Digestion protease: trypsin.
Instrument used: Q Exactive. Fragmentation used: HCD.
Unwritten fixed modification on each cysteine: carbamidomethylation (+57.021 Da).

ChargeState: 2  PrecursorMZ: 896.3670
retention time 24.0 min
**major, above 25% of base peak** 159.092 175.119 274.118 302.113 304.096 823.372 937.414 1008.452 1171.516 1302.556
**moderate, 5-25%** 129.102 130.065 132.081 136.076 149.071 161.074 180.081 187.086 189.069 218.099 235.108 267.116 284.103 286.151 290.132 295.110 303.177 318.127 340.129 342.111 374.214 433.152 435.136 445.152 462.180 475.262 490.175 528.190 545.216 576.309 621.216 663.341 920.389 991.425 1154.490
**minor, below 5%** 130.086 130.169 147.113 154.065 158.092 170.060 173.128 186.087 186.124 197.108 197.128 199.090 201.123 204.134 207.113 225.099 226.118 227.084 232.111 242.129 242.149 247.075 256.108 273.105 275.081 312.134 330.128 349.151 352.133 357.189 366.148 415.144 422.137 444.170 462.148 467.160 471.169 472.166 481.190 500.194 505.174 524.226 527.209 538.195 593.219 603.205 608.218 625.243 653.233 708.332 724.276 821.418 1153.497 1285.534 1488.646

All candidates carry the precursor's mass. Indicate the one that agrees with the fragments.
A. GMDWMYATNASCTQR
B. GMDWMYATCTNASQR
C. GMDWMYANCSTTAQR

Final answer: C, GMDWMYANCSTTAQR.

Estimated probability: 99%
Labelled peaks: 175.119 is y1, 303.177 is y2, 374.214 is y3, 475.262 is y4, 576.309 is y5, 663.341 is y6, 823.372 is y7, 937.414 is y8, 1008.452 is y9, 1171.516 is y10, 1302.556 is y11, 1488.646 is y12, 189.069 is b2, 304.096 is b3, 490.175 is b4, 621.216 is b5, 158.092 is y1-NH3, 286.151 is y2-NH3, 357.189 is y3-NH3, 920.389 is y8-NH3, 991.425 is y9-NH3, 1153.497 is y10-H2O, 1154.490 is y10-NH3, 1285.534 is y11-NH3, 472.166 is b4-H2O, 603.205 is b5-H2O, 161.074 is a2, 462.180 is a4, 593.219 is a5, 186.087 is int. AN, 207.113 is int. YA-CO, 235.108 is int. YA, 247.075 is int. MD, 267.116 is int. MY-CO, 274.118 is int. DW-CO, 275.081 is int. NC, 290.132 is int. STT, 295.110 is int. MY, 302.113 is int. DW, 318.127 is int. WM, 349.151 is int. YAN, 366.148 is int. MYA, 433.152 is int. MDW, 481.190 is int. WMY, 136.076 is imm. Y, 159.092 is imm. W